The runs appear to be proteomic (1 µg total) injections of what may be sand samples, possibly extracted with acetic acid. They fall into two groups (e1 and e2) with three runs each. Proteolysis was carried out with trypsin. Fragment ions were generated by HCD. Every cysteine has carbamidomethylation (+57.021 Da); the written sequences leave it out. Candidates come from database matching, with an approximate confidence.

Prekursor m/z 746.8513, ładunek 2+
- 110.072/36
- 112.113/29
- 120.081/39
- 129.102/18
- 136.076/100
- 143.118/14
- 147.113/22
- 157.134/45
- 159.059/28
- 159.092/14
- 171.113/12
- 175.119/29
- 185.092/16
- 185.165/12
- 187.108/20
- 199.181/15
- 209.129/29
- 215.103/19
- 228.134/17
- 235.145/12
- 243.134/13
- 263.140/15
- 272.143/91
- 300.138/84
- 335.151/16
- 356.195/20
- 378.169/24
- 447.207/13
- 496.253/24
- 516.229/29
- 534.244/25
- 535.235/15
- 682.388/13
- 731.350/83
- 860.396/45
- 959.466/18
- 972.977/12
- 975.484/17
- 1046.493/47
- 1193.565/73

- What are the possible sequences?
  (+26)-ICFSVEPVAECR
Match confidence: 90%

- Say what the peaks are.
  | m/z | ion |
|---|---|
| 112.11 | a1 |
| 120.08 | Imm-F |
| 143.12 | int(VA-CO) |
| 171.11 | int(VA) |
| 175.12 | y1 |
| 187.11 | int(SV) |
| 272.14 | a2 |
| 300.14 | b2 |
| 335.15 | y2 |
| 447.21 | b3 |
| 516.23 | b4-H2O |
| 534.24 | b4 |
| 535.24 | y4 |
| 731.35 | y6 |
| 860.40 | y7 |
| 959.47 | y8 |
| 1046.49 | y9 |
| 1193.57 | y10 |

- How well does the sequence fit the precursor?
  Compared with the calculated m/z (746.8498), the error amounts to +2.0 ppm.

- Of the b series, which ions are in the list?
  b2, b3 and b4.

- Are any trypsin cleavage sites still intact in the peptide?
  None.

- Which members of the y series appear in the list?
  y1, y2, y4, y6, y7, y8, y9 and y10.